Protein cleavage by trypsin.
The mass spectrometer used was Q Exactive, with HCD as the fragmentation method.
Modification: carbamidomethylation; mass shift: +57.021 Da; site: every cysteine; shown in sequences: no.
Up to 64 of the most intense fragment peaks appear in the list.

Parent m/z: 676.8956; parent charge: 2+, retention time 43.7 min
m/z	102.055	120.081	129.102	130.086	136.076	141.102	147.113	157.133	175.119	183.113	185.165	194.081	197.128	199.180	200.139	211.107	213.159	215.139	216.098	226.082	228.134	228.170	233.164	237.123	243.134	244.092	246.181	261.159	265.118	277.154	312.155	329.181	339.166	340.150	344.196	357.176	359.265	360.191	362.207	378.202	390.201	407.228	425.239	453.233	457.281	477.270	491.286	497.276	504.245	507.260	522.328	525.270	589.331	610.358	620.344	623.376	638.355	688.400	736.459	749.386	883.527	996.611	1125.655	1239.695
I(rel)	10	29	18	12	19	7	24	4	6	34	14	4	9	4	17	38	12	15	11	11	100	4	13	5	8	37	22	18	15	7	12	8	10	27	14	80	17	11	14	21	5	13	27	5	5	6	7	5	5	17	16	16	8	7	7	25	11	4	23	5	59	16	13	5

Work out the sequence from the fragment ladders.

Precursor (2+) at m/z 676.8956: neutral mass 1351.777 Da.

Start at 19.018 (water plus a proton) and follow the y series from the C-terminus:
y1 147.113: +128.095 = K
y2 246.181: +99.068 = V
y3 359.265: +113.084 = L/I
y4 522.328: +163.063 = Y
y5 623.376: +101.048 = T
y6 736.459: +113.083 = L/I
y7 883.527: +147.068 = F
y8 996.611: +113.084 = L/I
y9 1125.655: +129.044 = E
y10 1239.695: +114.040 = N
Whole peptide (MH+) minus the last y ion: 113.09 = L/I

b series, read from the N-terminus, beginning at a proton (1.007):
b2 228.134: +227.127 = a gap (could be A + R, or L/I + N, or Q + V, in either order)
b3 357.176: +129.042 = E

We match the spectrum to LNEIFITYIVK, calculated mass 1351.775 Da. The mass differences alone cannot distinguish L from I.

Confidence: very high, 99%
Annotated peaks:
102.055,imm. E
120.081,imm. F
129.102,y(1)-H2O
130.086,y(1)-NH3
136.076,imm. Y
147.113,y(1)
185.165,internal IV-CO
197.128,internal IT-H2O
200.139,a(2)
211.107,b(2)-NH3
213.159,internal IV
215.139,internal IT
216.098,internal NE-CO
226.082,internal NE-H2O
228.134,b(2)
228.170,y(2)-H2O
233.164,internal IF-CO
237.123,internal TY-CO
243.134,internal EI
244.092,internal NE
246.181,y(2)
261.159,internal IF
265.118,internal TY
277.154,internal YI
329.181,a(3)
339.166,b(3)-H2O
340.150,b(3)-NH3
344.196,internal FIT-H2O
357.176,b(3)
359.265,y(3)
360.191,internal ITY-H2O
362.207,internal FIT
378.202,internal ITY
390.201,internal EIF
453.233,b(4)-NH3
477.270,internal TYIV
491.286,internal ITYI
504.245,internal NEIF
522.328,y(4)
525.270,internal FITY
623.376,y(5)
736.459,y(6)
883.527,y(7)
996.611,y(8)
1125.655,y(9)
1239.695,y(10)